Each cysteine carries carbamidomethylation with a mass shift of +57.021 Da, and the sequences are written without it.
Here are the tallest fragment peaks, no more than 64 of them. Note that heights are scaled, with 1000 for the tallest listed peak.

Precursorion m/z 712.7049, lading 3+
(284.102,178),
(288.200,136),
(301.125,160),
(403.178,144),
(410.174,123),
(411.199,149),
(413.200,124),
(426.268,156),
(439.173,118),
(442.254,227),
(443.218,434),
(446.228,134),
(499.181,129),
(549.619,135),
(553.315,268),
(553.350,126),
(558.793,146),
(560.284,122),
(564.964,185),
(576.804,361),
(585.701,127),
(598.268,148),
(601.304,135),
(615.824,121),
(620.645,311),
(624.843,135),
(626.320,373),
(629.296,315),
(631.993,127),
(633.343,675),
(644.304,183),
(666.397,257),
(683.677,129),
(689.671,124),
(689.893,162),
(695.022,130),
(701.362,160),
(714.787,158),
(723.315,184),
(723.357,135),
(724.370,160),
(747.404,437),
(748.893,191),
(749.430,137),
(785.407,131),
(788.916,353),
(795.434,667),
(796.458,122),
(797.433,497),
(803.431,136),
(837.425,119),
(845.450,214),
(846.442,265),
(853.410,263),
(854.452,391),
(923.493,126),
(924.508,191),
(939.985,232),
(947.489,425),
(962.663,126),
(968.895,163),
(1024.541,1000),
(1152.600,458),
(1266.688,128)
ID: ELWNTNLLQTQELQHLR
Confidence: firm
PTMs: none
Calculated monoisotopic mass: 2135.1124 Da
Error: -9.1 ppm
Matched intensity: 50%
Precursor neutral mass: 2135.093 Da
Ion assignments: 288.200 y2 +LR; 553.315 y4 +QH; 666.397 y5 +L; 795.434 y6 +E; 923.493 y7 +Q; 1024.541 y8 +T; 1152.600 y9 +Q; 576.804 y9++; 633.343 y10++ +L; 689.893 y11++ +L; 797.433 y13++ +TN; 854.452 y14++ +N; 947.489 y15++ +W; 631.993 y15+++; 644.304 b5; 788.916 y13-NH3++; 845.450 y14-H2O++; 411.199 b3-H2O; 853.410 b7-H2O; 301.125 internal-WN; 443.218 internal-NTNL

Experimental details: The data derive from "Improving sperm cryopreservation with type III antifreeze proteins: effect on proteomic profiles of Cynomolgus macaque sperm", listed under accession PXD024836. Conditions of this sample: organism: Macaca fascicularis; material: sperm. Proteolysis: trypsin. The spectra were recorded on timsTOF Pro.